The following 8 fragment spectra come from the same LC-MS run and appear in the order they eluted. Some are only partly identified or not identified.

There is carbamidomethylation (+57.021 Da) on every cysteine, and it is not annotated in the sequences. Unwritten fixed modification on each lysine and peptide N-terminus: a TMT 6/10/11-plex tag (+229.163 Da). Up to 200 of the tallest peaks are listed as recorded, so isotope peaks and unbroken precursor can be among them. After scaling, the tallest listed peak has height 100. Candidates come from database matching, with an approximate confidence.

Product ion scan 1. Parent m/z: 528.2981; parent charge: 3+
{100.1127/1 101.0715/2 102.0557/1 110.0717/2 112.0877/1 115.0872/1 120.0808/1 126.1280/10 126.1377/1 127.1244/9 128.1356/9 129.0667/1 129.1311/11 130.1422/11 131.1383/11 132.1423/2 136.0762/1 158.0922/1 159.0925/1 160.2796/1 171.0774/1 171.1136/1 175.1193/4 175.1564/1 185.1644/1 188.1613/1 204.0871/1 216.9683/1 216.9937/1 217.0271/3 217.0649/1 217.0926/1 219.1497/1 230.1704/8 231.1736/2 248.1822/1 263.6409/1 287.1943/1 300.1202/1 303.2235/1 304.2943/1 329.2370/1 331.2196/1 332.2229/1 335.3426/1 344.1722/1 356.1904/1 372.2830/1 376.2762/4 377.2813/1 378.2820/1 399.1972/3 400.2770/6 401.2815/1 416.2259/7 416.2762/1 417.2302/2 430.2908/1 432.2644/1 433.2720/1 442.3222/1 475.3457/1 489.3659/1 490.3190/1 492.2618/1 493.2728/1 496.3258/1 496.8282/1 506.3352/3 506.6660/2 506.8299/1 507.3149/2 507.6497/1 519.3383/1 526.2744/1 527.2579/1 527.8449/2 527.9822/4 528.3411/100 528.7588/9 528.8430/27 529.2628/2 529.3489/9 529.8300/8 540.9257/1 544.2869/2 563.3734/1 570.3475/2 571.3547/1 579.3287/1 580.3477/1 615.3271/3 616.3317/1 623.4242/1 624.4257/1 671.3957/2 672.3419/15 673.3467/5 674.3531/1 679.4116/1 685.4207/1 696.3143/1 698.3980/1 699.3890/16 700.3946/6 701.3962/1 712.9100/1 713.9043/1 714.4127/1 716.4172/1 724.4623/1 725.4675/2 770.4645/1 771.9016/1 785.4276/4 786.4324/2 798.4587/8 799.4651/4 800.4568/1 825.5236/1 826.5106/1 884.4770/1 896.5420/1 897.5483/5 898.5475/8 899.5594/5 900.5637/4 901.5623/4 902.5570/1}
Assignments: 175.1193: y1, 416.2259: y4, 544.2869: y5, 615.3271: y6, 672.3419: y7, 785.4276: y8, 287.1943: b1, 400.2770: b2, 570.3475: b4, 699.3890: b5, 798.4587: b6, 158.0922: y1-NH3, 399.1972: y4-NH3, 372.2830: a2, 671.3957: a5, 770.4645: a6, 129.0667: internal-GA, 171.0774: internal-P[+15.9949]G, 171.1136: internal-LG, 300.1202: internal-P[+15.9949]GE, 101.0715: Imm-Q, 102.0557: Imm-E, 112.0877: Imm-R-NH3, 230.1704: cleaved tag, 126.1280: reporter, 127.1244: reporter, 128.1356: reporter, 129.1311: reporter, 130.1422: reporter, 131.1383: reporter, 132.1423: reporter 13C, 231.1736: cleaved tag 13C, 401.2815: b2 13C, 417.2302: y4 13C, 571.3547: b4 13C, 616.3317: y6 13C, 673.3467: y7 13C, 674.3531: y7 13C2, 700.3946: b5 13C, 701.3962: b5 13C2, 786.4324: y8 13C, 799.4651: b6 13C
Assignment: GIP[+15.9949]GEVLGAQP[+15.9949]GAR
Confidence: 75%

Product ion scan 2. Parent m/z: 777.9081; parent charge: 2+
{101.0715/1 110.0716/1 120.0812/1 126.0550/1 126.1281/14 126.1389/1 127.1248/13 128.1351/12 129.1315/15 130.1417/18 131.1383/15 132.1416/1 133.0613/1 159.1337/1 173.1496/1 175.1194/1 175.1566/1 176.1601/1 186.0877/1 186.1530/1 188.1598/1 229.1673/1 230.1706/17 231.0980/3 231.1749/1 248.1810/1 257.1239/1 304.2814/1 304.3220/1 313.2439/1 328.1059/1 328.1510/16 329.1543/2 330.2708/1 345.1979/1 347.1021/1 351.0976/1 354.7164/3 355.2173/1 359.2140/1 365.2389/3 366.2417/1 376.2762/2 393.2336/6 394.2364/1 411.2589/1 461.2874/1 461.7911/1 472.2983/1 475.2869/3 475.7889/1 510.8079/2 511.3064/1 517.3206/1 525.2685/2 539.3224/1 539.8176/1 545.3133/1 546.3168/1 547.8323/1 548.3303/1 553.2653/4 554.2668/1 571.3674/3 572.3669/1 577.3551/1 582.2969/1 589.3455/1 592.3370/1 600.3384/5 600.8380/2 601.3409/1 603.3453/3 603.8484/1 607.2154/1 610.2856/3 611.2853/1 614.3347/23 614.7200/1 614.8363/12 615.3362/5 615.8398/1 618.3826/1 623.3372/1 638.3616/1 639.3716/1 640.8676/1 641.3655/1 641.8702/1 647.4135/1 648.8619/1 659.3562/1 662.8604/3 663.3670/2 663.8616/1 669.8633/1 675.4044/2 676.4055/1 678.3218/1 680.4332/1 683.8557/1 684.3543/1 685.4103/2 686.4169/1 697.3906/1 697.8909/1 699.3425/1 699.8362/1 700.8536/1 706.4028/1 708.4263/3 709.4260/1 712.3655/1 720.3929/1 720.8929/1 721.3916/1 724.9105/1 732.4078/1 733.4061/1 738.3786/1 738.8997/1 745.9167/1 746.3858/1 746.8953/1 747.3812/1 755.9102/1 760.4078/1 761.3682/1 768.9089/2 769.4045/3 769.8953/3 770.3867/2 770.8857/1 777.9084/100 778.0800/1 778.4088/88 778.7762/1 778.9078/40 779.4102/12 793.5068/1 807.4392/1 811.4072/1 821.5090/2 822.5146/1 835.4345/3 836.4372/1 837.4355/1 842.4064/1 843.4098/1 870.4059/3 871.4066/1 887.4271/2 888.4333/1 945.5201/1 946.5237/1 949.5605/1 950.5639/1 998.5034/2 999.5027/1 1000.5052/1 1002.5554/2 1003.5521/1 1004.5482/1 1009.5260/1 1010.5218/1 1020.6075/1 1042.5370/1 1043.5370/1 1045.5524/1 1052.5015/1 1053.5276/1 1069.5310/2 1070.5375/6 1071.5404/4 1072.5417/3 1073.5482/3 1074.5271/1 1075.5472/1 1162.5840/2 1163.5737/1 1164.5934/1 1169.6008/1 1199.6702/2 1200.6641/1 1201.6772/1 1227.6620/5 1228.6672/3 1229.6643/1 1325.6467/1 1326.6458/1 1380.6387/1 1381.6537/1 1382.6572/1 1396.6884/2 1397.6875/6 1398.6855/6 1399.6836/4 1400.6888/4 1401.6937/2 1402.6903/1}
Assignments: 231.0980: y2, 328.1510: y3, 685.4103: y4, 945.5201: y6, 1002.5554: y7, 1162.5840: y8, 393.2336: b1, 553.2653: b2, 610.2856: b3, 870.4059: b5, 1227.6620: b6, 614.3347: b6^2+, 662.8604: b7^2+, 365.2389: a1, 525.2685: a2, 582.2969: a3, 842.4064: a5, 1199.6702: a6, 777.9084: p^2+, 618.3826: internal-PYK, 675.4044: internal-GPYK, 230.1706: cleaved tag, 126.1281: reporter, 127.1248: reporter, 128.1351: reporter, 129.1315: reporter, 130.1417: reporter, 131.1383: reporter, 132.1416: reporter 13C, 231.1749: cleaved tag 13C, 329.1543: y3 13C, 366.2417: a1 13C, 394.2364: b1 13C, 554.2668: b2 13C, 611.2853: b3 13C, 614.8363: b6^2+ 13C, 615.3362: b6^2+ 13C2, 615.8398: b6^2+ 13C3, 663.3670: b7^2+ 13C, 676.4055: internal-GPYK 13C, 686.4169: y4 13C, 778.4088: p^2+ 13C, 778.9078: p^2+ 13C2, 779.4102: p^2+ 13C3, 843.4098: a5 13C, 871.4066: b5 13C, 946.5237: y6 13C, 1003.5521: y7 13C, 1004.5482: y7 13C2, 1200.6641: a6 13C, 1201.6772: a6 13C2, 1228.6672: b6 13C, 1229.6643: b6 13C2
Assignment: YCGPYKPPD
Confidence: 98%

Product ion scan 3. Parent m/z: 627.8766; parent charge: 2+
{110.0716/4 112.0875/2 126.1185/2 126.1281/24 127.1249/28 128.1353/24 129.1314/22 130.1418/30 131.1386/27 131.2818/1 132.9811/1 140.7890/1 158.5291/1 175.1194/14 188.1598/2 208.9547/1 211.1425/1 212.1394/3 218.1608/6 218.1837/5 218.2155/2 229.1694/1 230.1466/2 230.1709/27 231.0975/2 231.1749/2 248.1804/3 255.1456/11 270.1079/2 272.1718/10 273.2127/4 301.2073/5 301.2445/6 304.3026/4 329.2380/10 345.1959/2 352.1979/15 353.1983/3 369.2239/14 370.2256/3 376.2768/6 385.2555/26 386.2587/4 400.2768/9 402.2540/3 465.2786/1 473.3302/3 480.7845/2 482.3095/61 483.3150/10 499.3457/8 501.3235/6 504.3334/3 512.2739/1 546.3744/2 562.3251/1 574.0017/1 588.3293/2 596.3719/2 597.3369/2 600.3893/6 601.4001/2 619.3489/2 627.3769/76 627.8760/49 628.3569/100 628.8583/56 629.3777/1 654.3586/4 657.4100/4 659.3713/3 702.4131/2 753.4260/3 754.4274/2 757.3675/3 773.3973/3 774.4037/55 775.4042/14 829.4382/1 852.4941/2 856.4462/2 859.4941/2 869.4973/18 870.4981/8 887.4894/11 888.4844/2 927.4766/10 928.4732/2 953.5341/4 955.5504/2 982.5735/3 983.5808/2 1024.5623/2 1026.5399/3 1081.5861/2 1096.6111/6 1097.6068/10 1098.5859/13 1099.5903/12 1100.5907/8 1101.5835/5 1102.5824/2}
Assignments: 175.1194: y1, 272.1718: y2, 385.2555: y3, 597.3369: y5, 654.3586: y6, 753.4260: y7, 852.4941: y8, 953.5341: y9, 301.2073: b1, 402.2540: b2, 501.3235: b3, 600.3893: b4, 657.4100: b5, 869.4973: b7, 982.5735: b8, 255.1456: y2-NH3, 273.2127: a1, 473.3302: a3, 627.3769: p^2+, 270.1079: internal-GPD, 112.0875: Imm-R-NH3, 230.1709: cleaved tag, 126.1185: reporter, 126.1281: reporter, 127.1249: reporter, 128.1353: reporter, 129.1314: reporter, 130.1418: reporter, 131.1386: reporter, 231.1749: cleaved tag 13C, 386.2587: y3 13C, 627.8760: p^2+ 13C, 754.4274: y7 13C, 870.4981: b7 13C, 983.5808: b8 13C
Assignment: ATVVGPDIPR picked at isotope +1
Confidence: 99%

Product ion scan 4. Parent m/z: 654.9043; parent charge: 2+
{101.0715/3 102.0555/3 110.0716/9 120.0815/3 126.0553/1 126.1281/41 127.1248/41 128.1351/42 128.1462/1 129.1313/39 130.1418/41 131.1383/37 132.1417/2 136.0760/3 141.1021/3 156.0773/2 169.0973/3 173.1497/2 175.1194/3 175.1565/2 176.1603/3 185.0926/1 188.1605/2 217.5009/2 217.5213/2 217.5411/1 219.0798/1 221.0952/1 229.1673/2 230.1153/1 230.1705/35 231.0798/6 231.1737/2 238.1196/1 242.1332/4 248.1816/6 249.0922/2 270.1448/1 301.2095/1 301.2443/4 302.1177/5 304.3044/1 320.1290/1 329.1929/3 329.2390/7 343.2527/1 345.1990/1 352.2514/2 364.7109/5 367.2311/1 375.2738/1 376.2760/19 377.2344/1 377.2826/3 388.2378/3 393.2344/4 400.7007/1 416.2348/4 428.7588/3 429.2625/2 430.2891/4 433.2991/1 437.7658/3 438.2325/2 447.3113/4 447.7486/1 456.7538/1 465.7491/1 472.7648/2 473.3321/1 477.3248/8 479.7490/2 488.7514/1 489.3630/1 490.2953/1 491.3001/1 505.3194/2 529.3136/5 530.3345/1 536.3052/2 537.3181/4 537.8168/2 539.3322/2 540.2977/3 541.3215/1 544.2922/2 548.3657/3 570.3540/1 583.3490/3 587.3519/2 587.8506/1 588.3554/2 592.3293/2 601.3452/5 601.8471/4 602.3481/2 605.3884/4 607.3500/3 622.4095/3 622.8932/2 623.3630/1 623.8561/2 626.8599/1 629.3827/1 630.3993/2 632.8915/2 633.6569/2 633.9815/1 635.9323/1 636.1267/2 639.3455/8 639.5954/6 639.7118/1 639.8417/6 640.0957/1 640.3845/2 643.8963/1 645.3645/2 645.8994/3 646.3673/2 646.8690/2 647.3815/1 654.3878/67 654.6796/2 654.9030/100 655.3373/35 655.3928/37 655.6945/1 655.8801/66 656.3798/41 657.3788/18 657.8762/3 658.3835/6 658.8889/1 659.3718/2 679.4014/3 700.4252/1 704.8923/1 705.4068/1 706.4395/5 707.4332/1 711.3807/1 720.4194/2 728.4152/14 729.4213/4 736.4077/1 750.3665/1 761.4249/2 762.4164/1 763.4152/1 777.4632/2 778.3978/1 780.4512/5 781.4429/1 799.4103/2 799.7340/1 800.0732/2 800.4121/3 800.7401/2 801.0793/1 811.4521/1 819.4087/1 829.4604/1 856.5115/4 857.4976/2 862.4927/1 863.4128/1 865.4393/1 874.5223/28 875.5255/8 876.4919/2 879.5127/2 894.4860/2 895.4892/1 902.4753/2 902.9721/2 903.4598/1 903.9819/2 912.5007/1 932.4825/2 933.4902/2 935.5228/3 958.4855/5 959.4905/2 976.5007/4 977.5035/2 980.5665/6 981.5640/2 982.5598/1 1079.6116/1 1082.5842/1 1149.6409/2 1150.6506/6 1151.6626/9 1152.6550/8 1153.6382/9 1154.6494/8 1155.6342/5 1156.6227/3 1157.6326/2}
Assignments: 376.2760: y1, 447.3113: y2, 548.3657: y3, 679.4014: y4, 780.4512: y5, 879.5127: y6, 980.5665: y7, 329.2390: b1, 430.2891: b2, 630.3993: b4, 862.4927: b6, 763.4152: y5-NH3, 301.2443: a1, 645.8994: p-H2O^2+, 654.9030: p^2+, 230.1705: cleaved tag, 126.1281: reporter, 127.1248: reporter, 128.1351: reporter, 129.1313: reporter, 130.1418: reporter, 131.1383: reporter, 132.1417: reporter 13C, 231.1737: cleaved tag 13C, 377.2826: y1 13C, 981.5640: y7 13C, 982.5598: y7 13C2
Assignment: VTVTMTAK
Confidence: 99%

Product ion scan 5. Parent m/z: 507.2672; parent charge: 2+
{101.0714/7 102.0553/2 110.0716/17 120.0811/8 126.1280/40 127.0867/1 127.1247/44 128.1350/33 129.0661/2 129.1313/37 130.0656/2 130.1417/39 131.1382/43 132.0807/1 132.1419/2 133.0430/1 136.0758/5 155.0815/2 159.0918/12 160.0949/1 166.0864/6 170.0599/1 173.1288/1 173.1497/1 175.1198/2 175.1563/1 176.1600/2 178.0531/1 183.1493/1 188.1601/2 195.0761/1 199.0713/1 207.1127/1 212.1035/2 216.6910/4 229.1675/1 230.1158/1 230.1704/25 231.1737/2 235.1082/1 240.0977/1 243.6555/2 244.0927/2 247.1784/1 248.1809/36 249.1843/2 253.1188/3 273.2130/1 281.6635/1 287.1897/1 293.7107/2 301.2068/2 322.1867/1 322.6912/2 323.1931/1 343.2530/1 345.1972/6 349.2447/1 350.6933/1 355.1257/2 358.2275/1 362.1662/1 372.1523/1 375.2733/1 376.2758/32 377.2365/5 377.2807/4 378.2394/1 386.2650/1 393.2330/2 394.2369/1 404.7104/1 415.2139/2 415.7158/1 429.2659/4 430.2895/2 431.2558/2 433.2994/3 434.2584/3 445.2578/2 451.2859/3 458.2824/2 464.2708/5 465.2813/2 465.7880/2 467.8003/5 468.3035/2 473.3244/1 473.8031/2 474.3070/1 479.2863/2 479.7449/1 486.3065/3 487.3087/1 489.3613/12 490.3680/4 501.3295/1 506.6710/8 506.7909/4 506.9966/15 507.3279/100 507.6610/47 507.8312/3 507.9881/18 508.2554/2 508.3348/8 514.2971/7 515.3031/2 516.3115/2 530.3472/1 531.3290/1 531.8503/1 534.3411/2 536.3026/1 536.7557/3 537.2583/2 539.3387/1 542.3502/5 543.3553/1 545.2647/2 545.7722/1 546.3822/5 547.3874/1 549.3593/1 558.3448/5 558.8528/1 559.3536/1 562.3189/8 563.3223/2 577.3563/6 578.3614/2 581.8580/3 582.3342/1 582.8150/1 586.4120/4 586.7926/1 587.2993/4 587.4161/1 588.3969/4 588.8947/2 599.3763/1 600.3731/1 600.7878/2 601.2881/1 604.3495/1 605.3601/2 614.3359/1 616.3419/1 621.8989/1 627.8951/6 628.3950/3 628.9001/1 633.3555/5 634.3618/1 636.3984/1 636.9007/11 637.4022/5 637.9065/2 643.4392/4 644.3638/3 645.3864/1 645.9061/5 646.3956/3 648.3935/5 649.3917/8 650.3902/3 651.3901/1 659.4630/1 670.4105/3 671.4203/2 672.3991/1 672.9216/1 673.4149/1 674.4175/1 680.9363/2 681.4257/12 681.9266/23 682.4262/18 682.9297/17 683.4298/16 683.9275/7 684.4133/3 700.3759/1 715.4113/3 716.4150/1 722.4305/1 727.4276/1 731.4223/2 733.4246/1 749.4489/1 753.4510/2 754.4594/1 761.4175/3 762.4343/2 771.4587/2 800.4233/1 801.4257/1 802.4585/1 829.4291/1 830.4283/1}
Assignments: 166.0864: y1, 253.1188: y2, 287.1897: b1, 434.2584: b2, 562.3189: b3, 633.3555: b4, 761.4175: b5, 235.1082: y2-H2O, 605.3601: a4, 733.4246: a5, 101.0714: Imm-Q, 120.0811: Imm-F, 230.1704: cleaved tag, 126.1280: reporter, 127.1247: reporter, 128.1350: reporter, 129.1313: reporter, 130.1417: reporter, 131.1382: reporter, 132.1419: reporter 13C, 231.1737: cleaved tag 13C, 563.3223: b3 13C, 634.3618: b4 13C
Assignment: GFQAQSF
Confidence: 50%

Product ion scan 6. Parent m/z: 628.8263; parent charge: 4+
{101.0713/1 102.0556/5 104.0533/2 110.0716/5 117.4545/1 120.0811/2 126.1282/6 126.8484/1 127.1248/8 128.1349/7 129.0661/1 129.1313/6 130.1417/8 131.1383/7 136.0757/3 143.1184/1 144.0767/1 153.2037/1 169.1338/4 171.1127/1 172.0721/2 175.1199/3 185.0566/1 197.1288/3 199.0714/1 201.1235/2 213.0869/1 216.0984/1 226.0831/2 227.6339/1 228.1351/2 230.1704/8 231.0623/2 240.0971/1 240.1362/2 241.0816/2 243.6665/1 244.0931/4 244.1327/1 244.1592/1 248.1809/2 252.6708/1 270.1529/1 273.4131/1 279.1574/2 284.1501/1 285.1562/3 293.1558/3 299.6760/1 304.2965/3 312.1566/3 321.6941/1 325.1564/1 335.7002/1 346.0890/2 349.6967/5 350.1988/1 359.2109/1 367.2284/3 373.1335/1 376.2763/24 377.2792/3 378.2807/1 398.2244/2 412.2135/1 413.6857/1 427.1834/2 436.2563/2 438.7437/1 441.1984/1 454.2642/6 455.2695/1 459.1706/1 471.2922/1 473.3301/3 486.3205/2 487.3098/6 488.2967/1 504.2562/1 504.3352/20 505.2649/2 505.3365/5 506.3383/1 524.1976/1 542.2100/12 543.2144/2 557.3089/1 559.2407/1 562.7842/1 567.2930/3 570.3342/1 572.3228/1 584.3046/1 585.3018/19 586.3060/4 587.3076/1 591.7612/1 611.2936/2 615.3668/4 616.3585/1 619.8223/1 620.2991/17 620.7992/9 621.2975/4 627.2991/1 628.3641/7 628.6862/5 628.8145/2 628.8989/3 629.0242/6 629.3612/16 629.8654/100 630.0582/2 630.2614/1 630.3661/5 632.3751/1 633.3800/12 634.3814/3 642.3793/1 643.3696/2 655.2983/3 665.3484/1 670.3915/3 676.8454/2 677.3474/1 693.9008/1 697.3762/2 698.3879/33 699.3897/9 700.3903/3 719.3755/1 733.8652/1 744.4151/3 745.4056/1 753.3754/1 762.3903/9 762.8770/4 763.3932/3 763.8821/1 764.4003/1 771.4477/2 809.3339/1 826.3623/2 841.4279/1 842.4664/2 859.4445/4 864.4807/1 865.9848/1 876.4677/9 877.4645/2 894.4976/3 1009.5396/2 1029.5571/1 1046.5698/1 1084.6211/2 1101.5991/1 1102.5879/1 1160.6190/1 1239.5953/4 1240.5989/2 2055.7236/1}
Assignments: 376.2763: y1, 504.3352: y2, 252.6708: y2^2+, 633.3800: y3, 876.4677: y5, 438.7437: y5^2+, 1046.5698: y7, 1160.6190: y8, 367.2284: b1, 454.2642: b2, 227.6339: b2^2+, 585.3018: b3, 293.1558: b3^2+, 698.3879: b4, 349.6967: b4^2+, 398.2244: b5^2+, 894.4976: b6, 1009.5396: b7, 505.2649: b7^2+, 562.7842: b8^2+, 1239.5953: b9, 620.2991: b9^2+, 676.8454: b10^2+, 733.8652: b11^2+, 487.3098: y2-NH3, 244.1592: y2-NH3^2+, 615.3668: y3-H2O, 616.3585: y3-NH3, 744.4151: y4-H2O, 745.4056: y4-NH3, 859.4445: y5-NH3, 1029.5571: y7-NH3, 436.2563: b2-H2O, 567.2930: b3-H2O, 284.1501: b3-H2O^2+, 611.2936: b9-H2O^2+, 753.3754: b12-H2O^2+, 557.3089: a3, 670.3915: a4, 143.1184: internal-GL-CO, 144.0767: internal-NG-CO, 169.1338: internal-PV-CO, 171.1127: internal-GL, 172.0721: internal-NG, 197.1288: internal-PV, 216.0984: internal-NE-CO, 226.0831: internal-NE-H2O, 228.1351: internal-IN, 231.0623: internal-DD, 244.0931: internal-NE, 285.1562: internal-ING, 312.1566: internal-PVD, 346.0890: internal-DDD, 373.1335: internal-NEE, 427.1834: internal-PVDD, 459.1706: internal-DDDI, 542.2100: internal-PVDDD, 655.2983: internal-PVDDDI, 101.0713: Imm-Q, 102.0556: Imm-E, 104.0533: Imm-M, 110.0716: Imm-H, 230.1704: cleaved tag, 126.1282: reporter, 127.1248: reporter, 128.1349: reporter, 129.1313: reporter, 130.1417: reporter, 131.1383: reporter, 350.1988: b4^2+ 13C, 377.2792: y1 13C, 378.2807: y1 13C2, 455.2695: b2 13C, 505.3365: y2 13C, 506.3383: y2 13C2, 543.2144: internal-PVDDD 13C, 586.3060: b3 13C, 587.3076: b3 13C2, 620.7992: b9^2+ 13C, 621.2975: b9^2+ 13C2, 634.3814: y3 13C, 677.3474: b10^2+ 13C, 699.3897: b4 13C, 700.3903: b4 13C2, 877.4645: y5 13C, 1240.5989: b9 13C
Assignment: HSMLPVDDDINGLNEEQK
Confidence: 99%

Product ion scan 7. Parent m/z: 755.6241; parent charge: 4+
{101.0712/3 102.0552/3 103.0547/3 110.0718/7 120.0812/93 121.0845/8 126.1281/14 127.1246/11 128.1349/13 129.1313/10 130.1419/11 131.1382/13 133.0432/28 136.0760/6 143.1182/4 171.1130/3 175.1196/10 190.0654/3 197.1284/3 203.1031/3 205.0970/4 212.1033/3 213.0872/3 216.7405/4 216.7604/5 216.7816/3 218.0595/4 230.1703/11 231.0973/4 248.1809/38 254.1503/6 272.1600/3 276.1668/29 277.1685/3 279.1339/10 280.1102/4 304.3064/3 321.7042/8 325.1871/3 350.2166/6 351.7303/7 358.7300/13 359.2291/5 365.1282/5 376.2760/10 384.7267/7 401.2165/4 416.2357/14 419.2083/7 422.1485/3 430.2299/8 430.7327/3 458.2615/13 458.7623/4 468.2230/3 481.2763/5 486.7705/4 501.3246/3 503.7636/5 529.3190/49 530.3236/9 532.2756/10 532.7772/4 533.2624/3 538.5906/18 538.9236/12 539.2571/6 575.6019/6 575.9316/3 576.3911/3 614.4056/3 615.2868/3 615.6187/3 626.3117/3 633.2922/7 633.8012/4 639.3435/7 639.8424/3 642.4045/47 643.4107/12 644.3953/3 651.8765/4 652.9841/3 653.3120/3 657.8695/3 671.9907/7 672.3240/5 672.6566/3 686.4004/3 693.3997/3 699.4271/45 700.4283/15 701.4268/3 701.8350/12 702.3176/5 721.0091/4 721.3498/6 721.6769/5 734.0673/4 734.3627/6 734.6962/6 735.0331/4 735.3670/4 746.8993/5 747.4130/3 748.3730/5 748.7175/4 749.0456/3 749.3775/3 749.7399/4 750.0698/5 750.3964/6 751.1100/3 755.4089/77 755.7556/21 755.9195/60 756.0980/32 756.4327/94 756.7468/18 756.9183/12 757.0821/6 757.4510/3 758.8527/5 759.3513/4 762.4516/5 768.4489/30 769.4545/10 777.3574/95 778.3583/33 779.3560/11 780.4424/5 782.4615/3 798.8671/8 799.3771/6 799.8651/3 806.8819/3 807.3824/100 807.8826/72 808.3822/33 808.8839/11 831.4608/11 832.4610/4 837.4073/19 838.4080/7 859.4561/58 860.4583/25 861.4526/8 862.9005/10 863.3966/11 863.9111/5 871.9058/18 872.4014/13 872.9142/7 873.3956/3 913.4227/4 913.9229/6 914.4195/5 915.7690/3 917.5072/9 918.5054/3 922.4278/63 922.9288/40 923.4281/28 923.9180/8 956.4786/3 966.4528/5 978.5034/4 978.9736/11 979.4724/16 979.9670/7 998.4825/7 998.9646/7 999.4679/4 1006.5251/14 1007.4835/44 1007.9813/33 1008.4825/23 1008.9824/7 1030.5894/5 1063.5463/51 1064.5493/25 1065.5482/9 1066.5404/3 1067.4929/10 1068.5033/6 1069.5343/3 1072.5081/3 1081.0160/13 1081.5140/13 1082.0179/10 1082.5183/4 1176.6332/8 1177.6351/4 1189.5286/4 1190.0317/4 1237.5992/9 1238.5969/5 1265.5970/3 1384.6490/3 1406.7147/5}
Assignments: 175.1196: y1, 416.2357: b2, 529.3190: b3, 642.4045: b4, 699.4271: b5, 859.4561: b6, 1006.5251: b7, 1063.5463: b8, 1176.6332: b9, 1406.7147: b11, 1007.4835: b17^2+, 1189.5286: y11-NH3, 998.4825: b17-H2O^2+, 998.9646: b17-NH3^2+, 501.3246: a3, 614.4056: a4, 831.4608: a6, 254.1503: internal-GLT-H2O, 272.1600: internal-GLT, 365.1282: internal-GCF, 422.1485: internal-GCFG, 102.0552: Imm-E, 110.0718: Imm-H, 120.0812: Imm-F, 133.0432: Imm-C(cam), 230.1703: cleaved tag, 126.1281: reporter, 127.1246: reporter, 128.1349: reporter, 129.1313: reporter, 130.1419: reporter, 131.1382: reporter, 121.0845: Imm-F 13C, 530.3236: b3 13C, 643.4107: b4 13C, 700.4283: b5 13C, 701.4268: b5 13C2, 832.4610: a6 13C, 860.4583: b6 13C, 999.4679: b17-NH3^2+ 13C, 1007.9813: b17^2+ 13C, 1008.4825: b17^2+ 13C2, 1008.9824: b17^2+ 13C3, 1064.5493: b8 13C, 1065.5482: b8 13C2, 1177.6351: b9 13C
Assignment: GELLGCFGLTEPNHGSDPGSMETRAR picked at isotope +2
Confidence: 90%

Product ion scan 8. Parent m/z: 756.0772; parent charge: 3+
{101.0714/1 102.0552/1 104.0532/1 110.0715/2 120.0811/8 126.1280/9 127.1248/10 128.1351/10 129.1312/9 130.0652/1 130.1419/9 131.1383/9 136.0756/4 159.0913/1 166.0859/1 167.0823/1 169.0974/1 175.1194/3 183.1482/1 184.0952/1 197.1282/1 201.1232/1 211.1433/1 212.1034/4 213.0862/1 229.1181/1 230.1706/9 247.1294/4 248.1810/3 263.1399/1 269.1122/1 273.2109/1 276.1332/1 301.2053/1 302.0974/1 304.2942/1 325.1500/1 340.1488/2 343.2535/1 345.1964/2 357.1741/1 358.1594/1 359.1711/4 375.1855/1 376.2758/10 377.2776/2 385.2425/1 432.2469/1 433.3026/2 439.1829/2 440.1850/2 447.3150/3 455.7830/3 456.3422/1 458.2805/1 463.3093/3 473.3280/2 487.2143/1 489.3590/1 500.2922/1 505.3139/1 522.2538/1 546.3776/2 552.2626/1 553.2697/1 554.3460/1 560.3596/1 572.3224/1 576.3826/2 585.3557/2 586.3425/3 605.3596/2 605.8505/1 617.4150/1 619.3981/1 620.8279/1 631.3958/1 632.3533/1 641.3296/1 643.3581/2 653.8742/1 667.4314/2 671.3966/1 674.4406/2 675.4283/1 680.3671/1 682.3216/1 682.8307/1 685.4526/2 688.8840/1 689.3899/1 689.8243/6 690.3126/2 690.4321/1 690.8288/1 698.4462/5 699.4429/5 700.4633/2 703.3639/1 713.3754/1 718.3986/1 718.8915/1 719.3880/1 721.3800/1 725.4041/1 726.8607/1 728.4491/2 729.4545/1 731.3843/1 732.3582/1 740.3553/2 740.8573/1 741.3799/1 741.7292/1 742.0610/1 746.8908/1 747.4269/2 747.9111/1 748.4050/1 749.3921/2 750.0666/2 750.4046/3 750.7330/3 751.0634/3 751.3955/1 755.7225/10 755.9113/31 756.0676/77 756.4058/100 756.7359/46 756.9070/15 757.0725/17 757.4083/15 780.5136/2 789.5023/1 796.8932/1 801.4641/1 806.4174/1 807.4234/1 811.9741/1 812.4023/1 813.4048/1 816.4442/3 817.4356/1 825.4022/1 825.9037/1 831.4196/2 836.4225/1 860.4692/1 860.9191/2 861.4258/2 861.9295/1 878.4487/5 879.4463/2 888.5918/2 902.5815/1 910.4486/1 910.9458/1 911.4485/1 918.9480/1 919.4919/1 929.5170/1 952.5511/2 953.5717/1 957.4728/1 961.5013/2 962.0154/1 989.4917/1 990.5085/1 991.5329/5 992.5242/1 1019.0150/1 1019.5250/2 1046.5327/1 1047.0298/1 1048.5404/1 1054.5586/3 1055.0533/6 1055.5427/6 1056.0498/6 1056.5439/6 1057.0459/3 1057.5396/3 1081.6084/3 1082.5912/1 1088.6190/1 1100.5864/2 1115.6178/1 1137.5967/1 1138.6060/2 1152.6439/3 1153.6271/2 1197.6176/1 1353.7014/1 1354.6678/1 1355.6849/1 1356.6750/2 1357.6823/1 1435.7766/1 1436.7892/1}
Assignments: none made
Assignment: unidentified

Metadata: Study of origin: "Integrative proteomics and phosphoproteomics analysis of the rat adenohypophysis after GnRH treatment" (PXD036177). The material is from Rattus norvegicus. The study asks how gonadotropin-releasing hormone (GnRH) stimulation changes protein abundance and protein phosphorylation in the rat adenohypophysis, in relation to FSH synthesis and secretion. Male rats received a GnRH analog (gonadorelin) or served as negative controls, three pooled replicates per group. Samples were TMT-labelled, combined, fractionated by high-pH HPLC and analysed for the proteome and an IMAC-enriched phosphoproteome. Conditions of this sample: material: adenohypophysis; multiplexed conditions: negative control and GnRH (gonadorelin) treated. Cleavage enzyme: trypsin. Peptides were fragmented with HCD and the spectra were recorded on Q Exactive HF.